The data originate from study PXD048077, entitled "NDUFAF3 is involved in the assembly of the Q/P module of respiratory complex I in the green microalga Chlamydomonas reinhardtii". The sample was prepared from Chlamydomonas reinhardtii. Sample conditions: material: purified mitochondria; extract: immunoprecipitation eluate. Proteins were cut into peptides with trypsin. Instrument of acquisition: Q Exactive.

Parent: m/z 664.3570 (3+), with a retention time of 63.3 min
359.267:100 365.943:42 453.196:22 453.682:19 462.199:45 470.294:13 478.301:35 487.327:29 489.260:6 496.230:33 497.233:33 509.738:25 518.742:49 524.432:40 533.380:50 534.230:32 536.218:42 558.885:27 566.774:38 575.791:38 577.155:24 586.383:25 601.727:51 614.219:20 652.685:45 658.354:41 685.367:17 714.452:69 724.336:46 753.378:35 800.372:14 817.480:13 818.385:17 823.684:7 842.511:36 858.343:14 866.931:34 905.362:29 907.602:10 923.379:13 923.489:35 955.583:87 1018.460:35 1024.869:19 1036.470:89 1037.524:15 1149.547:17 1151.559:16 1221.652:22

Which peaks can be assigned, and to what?
ion	m/z
y3 +VLK	359.267
y4 +Q	487.327
y5 +V	586.383
y6 +Q	714.452
y7 +Q	842.511
y8 +L	955.583
y8^2	478.301
b4	534.230
b8	923.379
b8^2	462.199
b9 +L	1036.470
b9^2	518.742
b10 +L	1149.547
y4-NH3	470.294
b8-H2O	905.362
b8-H2O^2	453.196
b8-NH3^2	453.682
b9-H2O	1018.460
b9-H2O^2	509.738
b10-NH3^2	566.774
p-H2O^3	658.354

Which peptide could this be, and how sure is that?
1) DRFDSTNSLLQQVQVLK (0.99)

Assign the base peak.
The ion observed at m/z 359.267 is y3. It represents the last 3 residues (VLK), charge 1+.

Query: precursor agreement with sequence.
+0.4 ppm, based on a calculated m/z of 664.3567.

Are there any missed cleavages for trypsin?
Yes: after R2 (1 in all).

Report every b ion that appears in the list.
b4, b8, b9 and b10.